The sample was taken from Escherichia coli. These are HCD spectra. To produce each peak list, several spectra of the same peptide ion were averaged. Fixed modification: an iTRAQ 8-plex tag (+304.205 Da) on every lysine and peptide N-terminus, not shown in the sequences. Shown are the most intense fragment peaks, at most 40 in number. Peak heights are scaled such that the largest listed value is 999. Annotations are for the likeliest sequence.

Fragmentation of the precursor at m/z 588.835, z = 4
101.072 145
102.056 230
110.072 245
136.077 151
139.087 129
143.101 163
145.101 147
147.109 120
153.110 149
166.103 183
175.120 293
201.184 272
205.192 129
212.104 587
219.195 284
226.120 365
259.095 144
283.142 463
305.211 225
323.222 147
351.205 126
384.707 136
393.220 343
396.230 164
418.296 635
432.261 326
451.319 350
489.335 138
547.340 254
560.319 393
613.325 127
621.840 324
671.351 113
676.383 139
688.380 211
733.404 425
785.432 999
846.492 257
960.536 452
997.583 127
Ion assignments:
y1	175.120
y4	432.261
y5	560.319
y6	688.380
y7	785.432
y7++	393.220
y9	997.583
b1	418.296
b2	547.340
b3	676.383
b4	733.404
b5	846.492
b6	960.536
y6-NH3	671.351
y7-NH3++	384.707
internal NP	212.104
internal PQ	226.120
internal EE	259.095
internal PNA	283.142
internal PNAI	396.230
Imm-Q	101.072
Imm-E	102.056
intact tag	305.211
Rank 1: LEEGLNPNAILVPQQGVTR (99%)
Formula: C96[13C]7H174N29[15N]O32; Theoretical neutral mass: 2351.3116 Da; Intensity explained: 70%; Order taken from the database: P7-I10, L11-V12, G16-T18